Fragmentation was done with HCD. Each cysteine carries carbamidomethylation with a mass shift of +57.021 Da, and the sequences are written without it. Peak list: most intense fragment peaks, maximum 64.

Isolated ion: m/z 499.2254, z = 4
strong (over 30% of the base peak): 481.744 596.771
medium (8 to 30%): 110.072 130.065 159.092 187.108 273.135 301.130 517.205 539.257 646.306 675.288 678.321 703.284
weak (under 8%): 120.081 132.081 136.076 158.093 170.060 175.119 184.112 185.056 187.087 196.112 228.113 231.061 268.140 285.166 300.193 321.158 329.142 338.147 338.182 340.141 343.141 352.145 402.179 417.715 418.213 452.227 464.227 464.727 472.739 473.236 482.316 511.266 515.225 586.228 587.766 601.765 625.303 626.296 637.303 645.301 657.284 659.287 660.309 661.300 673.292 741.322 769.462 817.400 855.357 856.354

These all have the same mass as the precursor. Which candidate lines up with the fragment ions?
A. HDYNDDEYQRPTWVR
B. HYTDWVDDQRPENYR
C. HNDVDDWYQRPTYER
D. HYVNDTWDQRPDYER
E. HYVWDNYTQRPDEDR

Selected: B, HYTDWVDDQRPENYR.

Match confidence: 99%
What each peak is: 175.119 y1, 338.182 y2, 452.227 y3, 678.321 y5, 417.715 y6^2, 481.744 y7^2, 539.257 y8^2, 596.771 y9^2, 646.306 y10^2, 301.130 b2, 402.179 b3, 517.205 b4, 703.284 b5, 352.145 b5^2, 158.093 y1-NH3, 321.158 y2-NH3, 660.309 y5-H2O, 661.300 y5-NH3, 817.400 y6-NH3, 472.739 y7-H2O^2, 473.236 y7-NH3^2, 587.766 y9-H2O^2, 637.303 y10-H2O^2, 343.141 b5-H2O^2, 273.135 a2, 675.288 a5, 231.061 int(DD), 285.166 int(QR), 511.266 int(QRPE), 515.225 int(DDQR), 110.072 imm. H, 136.076 imm. Y, 159.092 imm. W